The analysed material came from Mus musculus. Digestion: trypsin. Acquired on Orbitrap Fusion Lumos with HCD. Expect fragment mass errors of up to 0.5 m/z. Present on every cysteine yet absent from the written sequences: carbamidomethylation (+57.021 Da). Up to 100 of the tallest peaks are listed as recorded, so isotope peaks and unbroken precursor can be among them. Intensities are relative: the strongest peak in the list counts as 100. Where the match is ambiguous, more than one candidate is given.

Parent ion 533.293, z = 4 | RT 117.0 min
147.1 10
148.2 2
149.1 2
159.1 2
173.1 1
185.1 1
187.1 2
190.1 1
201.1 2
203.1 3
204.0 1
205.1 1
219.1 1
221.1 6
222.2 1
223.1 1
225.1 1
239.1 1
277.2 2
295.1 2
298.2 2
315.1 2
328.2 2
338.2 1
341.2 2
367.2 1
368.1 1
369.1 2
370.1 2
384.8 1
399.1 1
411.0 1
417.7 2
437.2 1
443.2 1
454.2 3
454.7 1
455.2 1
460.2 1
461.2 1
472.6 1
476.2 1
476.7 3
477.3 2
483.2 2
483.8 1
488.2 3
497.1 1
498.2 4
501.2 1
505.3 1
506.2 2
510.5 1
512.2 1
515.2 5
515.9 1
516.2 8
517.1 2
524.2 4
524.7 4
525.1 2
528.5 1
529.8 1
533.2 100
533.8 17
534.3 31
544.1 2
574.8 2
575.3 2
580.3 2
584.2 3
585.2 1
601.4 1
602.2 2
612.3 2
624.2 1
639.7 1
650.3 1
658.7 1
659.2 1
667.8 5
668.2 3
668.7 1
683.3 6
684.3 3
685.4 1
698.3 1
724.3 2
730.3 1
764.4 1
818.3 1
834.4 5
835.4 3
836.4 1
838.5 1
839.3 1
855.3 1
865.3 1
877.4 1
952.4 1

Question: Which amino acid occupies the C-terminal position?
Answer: Lysine [K].

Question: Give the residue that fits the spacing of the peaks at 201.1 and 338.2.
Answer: The interval measures 137.1 and matches histidine (H), residue mass 137.1.

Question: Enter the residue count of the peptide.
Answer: It has 18 residues.

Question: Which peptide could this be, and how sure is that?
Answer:
* SLHVFVLGEWQPLEYGKK (prob. 0.99)

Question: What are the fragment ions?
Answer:
147.1 y1
159.1 immonium W
173.1 a2
201.1 b2
338.2 b3
437.2 b4
516.2 y13(3+)
574.8 y9(2+)
584.2 b5
585.2 b5 M+1
624.2 y5
667.8 y11(2+)
683.3 b6
684.3 b6 M+1
724.3 y12(2+)
834.4 y7

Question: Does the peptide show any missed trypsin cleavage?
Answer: 1, on the C-terminal side of K17.